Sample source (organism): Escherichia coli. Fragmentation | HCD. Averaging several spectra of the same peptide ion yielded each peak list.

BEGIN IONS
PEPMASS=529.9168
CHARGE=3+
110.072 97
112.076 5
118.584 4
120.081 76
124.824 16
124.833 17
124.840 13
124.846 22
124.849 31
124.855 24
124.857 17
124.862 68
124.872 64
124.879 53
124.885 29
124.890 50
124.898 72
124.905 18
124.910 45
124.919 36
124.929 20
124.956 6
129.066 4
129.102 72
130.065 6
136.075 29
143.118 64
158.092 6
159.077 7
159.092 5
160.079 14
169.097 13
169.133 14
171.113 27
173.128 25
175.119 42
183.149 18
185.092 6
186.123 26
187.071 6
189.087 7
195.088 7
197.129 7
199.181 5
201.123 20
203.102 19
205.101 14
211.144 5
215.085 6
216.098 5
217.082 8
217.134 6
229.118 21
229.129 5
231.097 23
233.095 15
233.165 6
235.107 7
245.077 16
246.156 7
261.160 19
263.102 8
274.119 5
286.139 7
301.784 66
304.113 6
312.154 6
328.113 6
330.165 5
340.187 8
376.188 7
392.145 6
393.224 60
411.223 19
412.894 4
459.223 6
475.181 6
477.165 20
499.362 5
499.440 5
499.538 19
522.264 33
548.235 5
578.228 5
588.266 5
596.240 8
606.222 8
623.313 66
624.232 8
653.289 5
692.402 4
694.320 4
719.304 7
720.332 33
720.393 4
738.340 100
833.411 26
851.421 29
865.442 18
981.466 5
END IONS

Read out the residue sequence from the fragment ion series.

The neutral mass of the precursor (m/z 529.9168, 3+) is 1586.729 Da.

The y ions, taken from the C-terminus, build up from water plus a proton (19.018):
y1 175.119: +156.101 = R
y2 246.156: +71.037 = A
y3 393.224: +147.068 = F
y4 522.264: +129.040 = E
y5 623.313: +101.049 = T
y6 738.340: +115.027 = D
y7 851.421: +113.081 = L/I
MH+ - last y ion: 736.31 = residues left unassigned

b ions: N-terminus first, starting mass one proton (1.007):
b2 233.095: +232.088 = a gap that fits M + T (order open)
b4 477.165: +244.070 = a gap that fits D + E, or M(+15.99) + P (order open)
b5 624.232: +147.067 = F

Between the cleavages of b 624.232 and y 851.421, by the precursor mass: 113.09 = L/I

From these steps alone: [232.088 Da][244.070 Da]FLLDTEFAR. Mass does not tell L from I, so L stands for either.

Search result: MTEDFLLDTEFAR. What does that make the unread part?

232.088 Da is MT, whose residues add up to 232.088.
244.070 Da is ED, whose residues add up to 244.070.
Whole peptide: calculated 1586.729 Da, measured 1586.729.

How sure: almost certain
Peak assignments: 120.081 -> immonium F | 158.092 -> y(1)-NH3 | 175.119 -> y(1) | 205.101 -> a(2) | 215.085 -> b(2)-H2O | 229.129 -> y(2)-NH3 | 233.095 -> b(2) | 246.156 -> y(2) | 312.154 -> LDT-H2O internal | 330.165 -> LDT internal | 376.188 -> DFL internal | 392.145 -> EDF internal | 393.224 -> y(3) | 477.165 -> b(4) | 522.264 -> y(4) | 596.240 -> a(5) | 606.222 -> b(5)-H2O | 623.313 -> y(5) | 624.232 -> b(5) | 719.304 -> b(6)-H2O | 720.332 -> y(6)-H2O | 738.340 -> y(6) | 833.411 -> y(7)-H2O | 851.421 -> y(7)